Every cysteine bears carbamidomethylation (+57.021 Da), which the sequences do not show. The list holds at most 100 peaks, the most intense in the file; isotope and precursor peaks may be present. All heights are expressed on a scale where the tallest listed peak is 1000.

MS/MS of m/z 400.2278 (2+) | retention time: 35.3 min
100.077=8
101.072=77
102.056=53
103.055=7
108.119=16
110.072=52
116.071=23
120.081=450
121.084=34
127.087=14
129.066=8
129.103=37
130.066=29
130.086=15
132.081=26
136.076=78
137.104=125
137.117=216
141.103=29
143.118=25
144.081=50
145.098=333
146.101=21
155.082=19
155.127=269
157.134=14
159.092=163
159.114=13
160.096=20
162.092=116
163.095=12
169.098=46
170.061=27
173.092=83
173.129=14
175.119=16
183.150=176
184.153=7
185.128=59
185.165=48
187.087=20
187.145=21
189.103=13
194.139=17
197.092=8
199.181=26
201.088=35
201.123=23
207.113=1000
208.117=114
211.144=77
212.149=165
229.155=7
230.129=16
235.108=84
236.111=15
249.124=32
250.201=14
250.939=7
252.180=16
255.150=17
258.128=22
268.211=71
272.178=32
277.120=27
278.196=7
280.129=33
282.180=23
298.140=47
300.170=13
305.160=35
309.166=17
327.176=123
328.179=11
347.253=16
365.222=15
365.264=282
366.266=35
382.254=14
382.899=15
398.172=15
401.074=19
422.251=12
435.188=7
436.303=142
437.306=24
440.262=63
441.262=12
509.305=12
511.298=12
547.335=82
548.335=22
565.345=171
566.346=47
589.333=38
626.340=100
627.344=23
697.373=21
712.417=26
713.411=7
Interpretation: SFEAPIK(+8.01), probability 0.99
PTMs: a heavy SILAC label on K7
Chemical formula: C31[13C]6H58N6[15N]2O11
Monoisotopic mass: 798.4367 Da
Source protein: Signal peptide peptidase (HM13, Q8TCT9)
Position in protein: 235-241
Measured neutral mass: 798.441 Da
Fragment assignments:
y1: 155.13
y2: 268.21
y3: 365.26
y4: 436.30
y5: 565.35
y6: 712.42
b2: 235.11
b4: 435.19
y1-18: 137.12
y2-18: 250.20
y3-18: 347.25
y5-18: 547.34
a2: 207.11
AP-28 internal: 141.10
AP internal: 169.10
EA-28 internal: 173.09
PI-28 internal: 183.15
EA internal: 201.09
PI internal: 211.14
FE-28 internal: 249.12
FE internal: 277.12
EAP-18 internal: 280.13
API internal: 282.18
EAP internal: 298.14
Imm-E: 102.06
Imm-F: 120.08
Imm-F 13C: 121.08
PI-28 internal 13C: 184.15
a2 13C: 208.12
b2 13C: 236.11
y3 13C: 366.27
y4 13C: 437.31
y5-18 13C: 548.34
y5 13C: 566.35

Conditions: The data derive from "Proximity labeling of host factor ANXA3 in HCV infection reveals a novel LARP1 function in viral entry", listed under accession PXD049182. Recorded for this sample: organism: Homo sapiens; hepatitis C virus; strain: Huh7.5; material: cell lysate streptavidin pull-down; extract: biotinylated proteins, streptavidin enrichment, in-gel trypsin digest. The peptides come from proteins digested with trypsin. The instrument in this experiment was Q Exactive; ions were fragmented by HCD.